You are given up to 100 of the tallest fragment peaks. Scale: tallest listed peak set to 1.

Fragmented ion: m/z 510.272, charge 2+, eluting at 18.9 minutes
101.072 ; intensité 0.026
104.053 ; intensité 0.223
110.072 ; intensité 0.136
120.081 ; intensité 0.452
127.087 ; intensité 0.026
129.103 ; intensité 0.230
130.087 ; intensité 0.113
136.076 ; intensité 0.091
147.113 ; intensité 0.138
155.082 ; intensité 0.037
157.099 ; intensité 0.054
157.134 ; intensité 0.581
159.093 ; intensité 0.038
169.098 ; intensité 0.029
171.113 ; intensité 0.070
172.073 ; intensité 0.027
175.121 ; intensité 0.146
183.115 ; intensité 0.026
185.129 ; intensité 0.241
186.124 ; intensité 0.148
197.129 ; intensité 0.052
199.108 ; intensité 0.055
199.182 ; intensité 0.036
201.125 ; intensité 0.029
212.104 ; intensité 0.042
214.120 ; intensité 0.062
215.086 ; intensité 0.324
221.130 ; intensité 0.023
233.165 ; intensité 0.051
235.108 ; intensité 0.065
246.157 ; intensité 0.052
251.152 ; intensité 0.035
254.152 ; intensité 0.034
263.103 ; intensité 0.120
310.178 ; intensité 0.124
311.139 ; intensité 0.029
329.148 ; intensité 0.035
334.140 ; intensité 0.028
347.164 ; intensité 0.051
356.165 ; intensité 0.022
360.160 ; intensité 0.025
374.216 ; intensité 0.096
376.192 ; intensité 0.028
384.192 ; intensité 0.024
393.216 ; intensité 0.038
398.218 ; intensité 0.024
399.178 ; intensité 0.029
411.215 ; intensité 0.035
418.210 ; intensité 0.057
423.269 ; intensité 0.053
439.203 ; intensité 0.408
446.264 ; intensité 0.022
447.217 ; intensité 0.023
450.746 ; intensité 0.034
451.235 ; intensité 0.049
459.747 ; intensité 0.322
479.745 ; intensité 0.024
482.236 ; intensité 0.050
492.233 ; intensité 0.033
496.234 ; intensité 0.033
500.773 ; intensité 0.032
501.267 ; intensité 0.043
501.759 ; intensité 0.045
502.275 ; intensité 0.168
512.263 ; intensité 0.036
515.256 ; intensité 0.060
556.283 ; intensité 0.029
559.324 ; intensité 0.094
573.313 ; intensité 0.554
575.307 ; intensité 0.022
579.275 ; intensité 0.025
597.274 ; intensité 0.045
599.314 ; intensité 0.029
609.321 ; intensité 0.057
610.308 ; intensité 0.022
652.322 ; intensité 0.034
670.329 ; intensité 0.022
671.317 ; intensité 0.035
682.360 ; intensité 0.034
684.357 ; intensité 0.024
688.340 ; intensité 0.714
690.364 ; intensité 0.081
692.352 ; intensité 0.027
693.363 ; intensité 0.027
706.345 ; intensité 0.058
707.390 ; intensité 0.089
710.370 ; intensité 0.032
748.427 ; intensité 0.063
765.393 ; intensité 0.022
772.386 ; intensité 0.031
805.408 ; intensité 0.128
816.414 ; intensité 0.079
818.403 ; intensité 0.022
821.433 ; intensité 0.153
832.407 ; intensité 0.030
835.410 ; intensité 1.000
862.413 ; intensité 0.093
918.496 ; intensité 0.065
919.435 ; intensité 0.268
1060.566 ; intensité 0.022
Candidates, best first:
1. ALFDAQQAR: 0.99
Explained intensity: 45%
Backbone bonds with an ion: 7 of 8
From protein: DNA topoisomerase 1 (topA, Q725N5)
Residues: 131-139
Neutral mass: 1018.529 Da
Fragment ions: 101.072 -> imm(Q), 120.081 -> imm(F), 157.134 -> a2, 175.121 -> y1, 185.129 -> b2, 235.108 -> internal FD-CO, 246.157 -> y2, 263.103 -> internal FD, 334.140 -> internal FDA, 374.216 -> y3, 418.210 -> y7^2, 501.267 -> p-H2O^2, 501.759 -> p-NH3^2, 502.275 -> y4, 556.283 -> y5-NH3, 573.313 -> y5, 670.329 -> y6-H2O, 671.317 -> y6-NH3, 688.340 -> y6, 835.410 -> y7

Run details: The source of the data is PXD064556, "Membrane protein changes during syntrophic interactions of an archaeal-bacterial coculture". The study covers Nitratidesulfovibrio vulgaris str. Hildenborough and Methanococcus maripaludis S2. Conditions of this sample: material: whole cells; medium: CCMA medium, anaerobic, 37 °C; time: stationary phase. The digest was prepared with trypsin. Note that the data were acquired on Orbitrap Exploris 480 with HCD fragmentation.